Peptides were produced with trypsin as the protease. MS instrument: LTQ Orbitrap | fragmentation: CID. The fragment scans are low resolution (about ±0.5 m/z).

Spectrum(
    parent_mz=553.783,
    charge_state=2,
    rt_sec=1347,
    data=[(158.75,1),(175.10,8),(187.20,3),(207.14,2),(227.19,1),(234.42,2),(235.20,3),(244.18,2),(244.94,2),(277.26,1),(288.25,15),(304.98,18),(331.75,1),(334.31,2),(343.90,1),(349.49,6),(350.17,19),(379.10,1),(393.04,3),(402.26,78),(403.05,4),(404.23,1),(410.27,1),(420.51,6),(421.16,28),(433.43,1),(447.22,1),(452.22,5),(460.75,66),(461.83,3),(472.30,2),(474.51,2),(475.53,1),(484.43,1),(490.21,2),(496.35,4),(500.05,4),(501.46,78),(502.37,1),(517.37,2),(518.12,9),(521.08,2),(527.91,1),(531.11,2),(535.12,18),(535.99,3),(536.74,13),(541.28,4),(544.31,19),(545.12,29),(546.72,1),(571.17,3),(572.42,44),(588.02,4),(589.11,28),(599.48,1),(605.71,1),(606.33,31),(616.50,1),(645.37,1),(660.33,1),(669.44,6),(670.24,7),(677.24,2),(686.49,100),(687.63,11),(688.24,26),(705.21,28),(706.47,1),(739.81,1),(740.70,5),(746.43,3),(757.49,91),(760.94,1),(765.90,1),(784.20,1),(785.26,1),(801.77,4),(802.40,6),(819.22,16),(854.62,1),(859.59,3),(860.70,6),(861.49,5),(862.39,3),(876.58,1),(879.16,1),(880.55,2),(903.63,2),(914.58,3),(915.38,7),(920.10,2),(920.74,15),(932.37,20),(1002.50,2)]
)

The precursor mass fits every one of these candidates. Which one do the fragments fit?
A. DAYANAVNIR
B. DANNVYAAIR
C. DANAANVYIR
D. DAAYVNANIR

A, i.e. DAYANAVNIR.

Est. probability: 99%
Fragment matches: 175.10 y1 | 187.20 b2 | 288.25 y2 | 350.17 b3 | 402.26 y3 | 421.16 b4 | 460.75 y8 2+ | 496.35 y9 2+ | 501.46 y4 | 502.37 y4 iso1 | 518.12 b5-NH3 | 535.12 b5 | 535.99 b5 iso1 | 545.12 prec-H2O 2+ | 572.42 y5 | 589.11 b6-NH3 | 606.33 b6 | 669.44 y6-NH3 | 686.49 y6 | 687.63 y6 iso1 | 688.24 b7-NH3 | 705.21 b7 | 757.49 y7 | 802.40 b8-NH3 | 819.22 b8 | 903.63 y8-NH3 | 914.58 b9-H2O | 915.38 b9-NH3 | 920.74 y8 | 932.37 b9